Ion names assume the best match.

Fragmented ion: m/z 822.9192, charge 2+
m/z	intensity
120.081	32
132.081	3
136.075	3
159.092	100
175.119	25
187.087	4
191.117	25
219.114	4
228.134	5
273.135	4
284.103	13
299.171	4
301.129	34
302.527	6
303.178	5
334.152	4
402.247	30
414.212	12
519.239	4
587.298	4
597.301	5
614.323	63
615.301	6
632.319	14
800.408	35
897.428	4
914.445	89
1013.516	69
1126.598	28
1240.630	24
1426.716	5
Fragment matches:
| m/z | ion |
|---|---|
| 159.092 | Imm-W |
| 914.445 | y7 |
| 1013.516 | y8 |
| 614.323 | y5 |
| 800.408 | y6 |
| 301.129 | int WN |
| 120.081 | Imm-F |
| 402.247 | y3 |
| 1126.598 | y9 |
| 175.119 | y1 |
| 191.117 | a2 |
| 1240.630 | y10 |
| 632.319 | b5 |
| 414.212 | int WNL |
| 615.301 | b5-NH3 |
| 228.134 | int NL |
| 597.301 | y5-NH3 |
| 303.178 | y2 |
| 1426.716 | y11 |
| 897.428 | y7-NH3 |
| 219.114 | b2 |
| 273.135 | int WN-CO |
| 519.239 | b4 |
Leading candidate: AFWNLVNWPDVQR
Certainty: 99%
PTMs: none
Chemical formula: C78H109N21O19
Share of listed intensity explained: 94%
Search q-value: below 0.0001
Observed mass: 1643.824 Da
Residues whose order the peaks leave open: A1-F2, P9-D10

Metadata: Origin (species): Microbacterium sp. Digestion enzyme: trypsin. The instrument in this experiment was Q Exactive HF.